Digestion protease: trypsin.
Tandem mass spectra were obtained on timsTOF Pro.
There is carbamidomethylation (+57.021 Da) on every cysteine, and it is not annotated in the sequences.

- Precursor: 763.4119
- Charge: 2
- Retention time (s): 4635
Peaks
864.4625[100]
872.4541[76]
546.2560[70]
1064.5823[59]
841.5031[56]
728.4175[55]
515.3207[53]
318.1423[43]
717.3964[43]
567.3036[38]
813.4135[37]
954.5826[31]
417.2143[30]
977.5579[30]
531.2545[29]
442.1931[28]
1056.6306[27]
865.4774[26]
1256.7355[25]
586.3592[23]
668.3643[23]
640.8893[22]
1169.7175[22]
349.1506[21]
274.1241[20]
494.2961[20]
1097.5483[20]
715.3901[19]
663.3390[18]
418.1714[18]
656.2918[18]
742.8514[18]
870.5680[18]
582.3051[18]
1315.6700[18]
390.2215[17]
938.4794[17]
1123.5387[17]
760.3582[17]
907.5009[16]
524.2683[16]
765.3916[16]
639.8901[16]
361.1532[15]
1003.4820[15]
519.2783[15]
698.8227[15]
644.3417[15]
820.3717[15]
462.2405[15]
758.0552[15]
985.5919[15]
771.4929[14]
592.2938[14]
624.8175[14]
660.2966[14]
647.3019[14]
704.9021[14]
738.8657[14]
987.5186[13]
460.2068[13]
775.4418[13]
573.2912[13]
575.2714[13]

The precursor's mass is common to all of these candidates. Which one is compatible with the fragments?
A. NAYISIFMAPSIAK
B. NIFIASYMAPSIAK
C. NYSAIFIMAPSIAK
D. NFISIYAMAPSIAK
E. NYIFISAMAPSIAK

Candidate A.

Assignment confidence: 99%
Peak labels:
349.1506  b3
462.2405  b4
515.3207  y5
531.2545  b5-H2O
586.3592  y6
644.3417  b6-H2O
717.3964  y7
864.4625  y8
977.5579  y9
1064.5823  y10